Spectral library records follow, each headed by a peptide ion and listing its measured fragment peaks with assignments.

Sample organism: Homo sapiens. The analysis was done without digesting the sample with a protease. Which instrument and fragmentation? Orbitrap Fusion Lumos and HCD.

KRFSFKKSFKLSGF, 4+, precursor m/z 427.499
1. 120.081	82.0 <imm F>
2. 129.102	52.7
3. 136.076	3.9
4. 141.102	3.7
5. 151.142	4.4
6. 151.153	2.8
7. 166.086	39.0 <y1>
8. 171.113	2.3
9. 177.102	5.7
10. 178.260	33.1
11. 185.103	2.5
12. 202.108	2.7
13. 207.113	4.6
14. 223.108	8.3 <y2>
15. 268.177	5.5 <b2-NH3>
16. 276.170	2.7
17. 284.208	4.3
18. 302.516	4.5
19. 367.270	21.6
20. 369.187	2.8
21. 397.738	4.1 <b6²⁺>
22. 409.292	100.0
23. 411.740	9.4
24. 411.991	6.5
25. 423.246	6.1 <p-NH3⁴⁺>
26. 423.493	5.7 <p-NH3⁴⁺ M+1>
27. 451.612	3.9
28. 453.272	3.3 <b7-NH3²⁺>
29. 454.939	7.6
30. 458.277	4.1
31. 460.615	4.8
32. 460.947	5.7
33. 470.620	3.2
34. 470.954	3.4
35. 476.288	3.8 <int SFKL>
36. 476.630	2.4
37. 489.955	2.8
38. 497.285	2.3
39. 499.633	2.4
40. 502.274	4.1 <b4-NH3>
41. 503.288	3.3
42. 505.305	3.2 <b8²⁺>
43. 508.961	6.3
44. 514.637	4.2 <b13³⁺>
45. 551.316	3.8 <y5>
46. 570.322	3.1 <b9-NH3²⁺>
47. 578.835	6.1 <b9²⁺>
48. 586.371	4.0
49. 587.344	2.6
50. 620.339	2.8
51. 621.349	5.7
52. 634.369	5.2 <b10-NH3²⁺>
53. 638.376	4.3 <a5>
54. 642.882	3.6 <b10²⁺>
55. 649.345	7.0 <b5-NH3>
56. 662.881	4.5
57. 666.373	9.7 <b5>
58. 671.392	2.7
59. 683.400	3.0
60. 697.393	2.3
61. 715.414	2.4
62. 777.441	7.6 <b6-NH3>
63. 785.418	2.9 <y7>
64. 794.467	6.8 <b6>
ID confidence: near certain

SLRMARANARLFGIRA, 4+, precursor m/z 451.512
1. 110.071	5.1
2. 112.087	3.2 <imm R-NH3>
3. 115.086	3.5
4. 120.081	11.5 <imm F>
5. 129.102	18.0
6. 136.076	5.1
7. 173.128	18.5 <a2>
8. 178.255	14.7
9. 357.223	3.5 <b3>
10. 358.205	3.9 <b6²⁺>
11. 370.869	2.7
12. 376.545	6.3 <b10³⁺>
13. 394.904	3.3
14. 416.261	14.3 <y4>
15. 418.583	3.9
16. 429.250	4.7
17. 429.499	4.6
18. 429.750	5.6
19. 433.753	100.0
20. 434.003	71.5
21. 436.749	15.8
22. 437.000	18.8
23. 437.496	3.9
24. 441.005	3.6
25. 441.256	2.7
26. 442.754	4.5
27. 443.003	3.4
28. 444.009	5.1
29. 444.259	6.4
30. 447.256	10.7 <p-NH3⁴⁺>
31. 447.507	8.4 <p-NH3⁴⁺ M+1>
32. 459.263	2.6
33. 472.267	3.5 <int LRMA>
34. 482.270	5.6 <b13³⁺>
35. 482.940	9.9 <y13³⁺>
36. 486.263	3.6 <b9²⁺>
37. 494.776	4.7
38. 505.621	6.1
39. 509.301	7.8 <y9²⁺>
40. 510.633	3.1
41. 510.969	4.2
42. 519.967	3.0 <b14³⁺>
43. 520.298	4.2 <b14³⁺ M+1>
44. 520.968	4.1
45. 521.302	4.8
46. 522.267	19.0
47. 523.625	2.9
48. 525.640	3.4
49. 526.303	3.3
50. 529.299	35.4
51. 541.801	3.3
52. 543.307	6.7
53. 544.819	9.5 <y10²⁺>
54. 555.800	13.4 <b10-NH3²⁺>
55. 558.321	2.9
56. 563.329	12.3 <y5>
57. 566.994	18.0
58. 593.303	10.3
59. 596.004	5.7
60. 598.346	7.3
61. 612.343	8.1 <b11-NH3²⁺>
62. 614.359	4.6 <y11-NH3²⁺>
63. 649.873	3.0 <y12-NH3²⁺>
64. 676.414	6.3 <y6>
ID confidence: near certain